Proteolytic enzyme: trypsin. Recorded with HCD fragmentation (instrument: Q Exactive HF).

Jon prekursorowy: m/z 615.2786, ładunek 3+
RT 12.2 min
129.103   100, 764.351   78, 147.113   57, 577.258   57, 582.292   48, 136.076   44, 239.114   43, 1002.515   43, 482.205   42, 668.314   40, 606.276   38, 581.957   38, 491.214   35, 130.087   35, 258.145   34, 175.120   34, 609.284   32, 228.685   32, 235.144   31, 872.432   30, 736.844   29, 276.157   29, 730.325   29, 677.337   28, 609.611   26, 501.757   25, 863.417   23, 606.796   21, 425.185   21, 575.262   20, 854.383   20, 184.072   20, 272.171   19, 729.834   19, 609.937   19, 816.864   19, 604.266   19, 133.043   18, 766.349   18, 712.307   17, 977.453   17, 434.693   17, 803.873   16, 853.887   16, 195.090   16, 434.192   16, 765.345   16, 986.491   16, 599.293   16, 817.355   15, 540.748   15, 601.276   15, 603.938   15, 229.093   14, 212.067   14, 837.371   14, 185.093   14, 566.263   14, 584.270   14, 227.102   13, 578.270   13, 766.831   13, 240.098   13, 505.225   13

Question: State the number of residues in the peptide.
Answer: The peptide has 17 residues.

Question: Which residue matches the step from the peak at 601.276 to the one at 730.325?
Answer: The interval measures 129.049 and matches glutamate (E), residue mass 129.043.

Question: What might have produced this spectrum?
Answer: HTFSQEHNVSATGGDEK [99%]

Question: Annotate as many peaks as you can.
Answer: 147.11 [y1], 276.16 [y2], 505.23 [y5], 606.28 [y6], 764.35 [y8], 863.42 [y9], 977.45 [y10], 729.83 [y14²⁺], 853.89 [y16²⁺], 239.11 [b2], 601.28 [b5], 730.33 [b6], 434.19 [b7²⁺], 491.21 [b8²⁺], 540.75 [b9²⁺], 584.27 [b10²⁺], 129.10 [y1-H2O], 130.09 [y1-NH3], 258.15 [y2-H2O], 712.31 [b6-H2O], 425.19 [b7-H2O²⁺], 482.21 [b8-H2O²⁺], 575.26 [b10-H2O²⁺], 609.28 [precursor-H2O³⁺], 609.61 [precursor-NH3³⁺], 434.69 [b7²⁺ M+1], 854.38 [y16²⁺ M+1]

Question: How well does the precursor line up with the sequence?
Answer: The expected m/z is 615.2784, making the error +0.4 ppm.

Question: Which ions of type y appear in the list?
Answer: y1, y2, y5, y6, y8, y9, y10, y14 and y16.